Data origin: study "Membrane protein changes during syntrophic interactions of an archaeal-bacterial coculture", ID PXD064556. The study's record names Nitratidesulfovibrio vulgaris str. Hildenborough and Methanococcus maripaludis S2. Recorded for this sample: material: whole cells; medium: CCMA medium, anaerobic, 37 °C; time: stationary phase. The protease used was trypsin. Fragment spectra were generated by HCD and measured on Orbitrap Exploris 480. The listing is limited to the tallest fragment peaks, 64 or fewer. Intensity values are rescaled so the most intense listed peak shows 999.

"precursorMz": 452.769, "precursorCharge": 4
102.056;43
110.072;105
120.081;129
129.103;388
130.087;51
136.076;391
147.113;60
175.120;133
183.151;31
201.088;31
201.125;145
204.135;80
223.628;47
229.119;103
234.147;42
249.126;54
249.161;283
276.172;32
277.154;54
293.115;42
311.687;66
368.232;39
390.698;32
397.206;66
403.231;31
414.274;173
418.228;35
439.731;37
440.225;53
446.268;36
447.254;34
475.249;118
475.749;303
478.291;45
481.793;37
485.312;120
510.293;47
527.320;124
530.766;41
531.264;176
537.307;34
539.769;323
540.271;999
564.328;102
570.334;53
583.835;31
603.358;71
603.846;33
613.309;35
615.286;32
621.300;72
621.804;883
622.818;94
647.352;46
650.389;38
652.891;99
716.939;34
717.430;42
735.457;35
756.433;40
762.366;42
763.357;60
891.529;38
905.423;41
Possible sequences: {"VEFKVDKAGVLHAPLGK": 0.99}
Modified residues: none
Theoretical neutral mass: 1807.0356 Da
Intensity explained: 29%
Backbone bonds with an ion: 12 of 16
Protein match: Large ribosomal subunit protein uL1 (rplA, Q727D0)
Protein's organism: Nitratidesulfovibrio vulgaris
Observed mass: 1807.047 Da
Peak annotations: 102.056 [imm E], 110.072 [imm H], 120.081 [imm F], 129.103 [y1-H2O], 130.087 [y1-NH3], 147.113 [y1], 201.125 [a2], 204.135 [y2], 229.119 [b2], 311.687 [y6(2+)], 368.232 [y7(2+)], 414.274 [y4], 478.291 [y14(3+)], 481.793 [y10(2+)], 485.312 [y5], 527.320 [y15(3+)], 537.307 [b10(2+)], 570.334 [y16(3+)], 603.358 [b5], 652.891 [y13(2+)], 716.939 [y14(2+)], 735.457 [y7]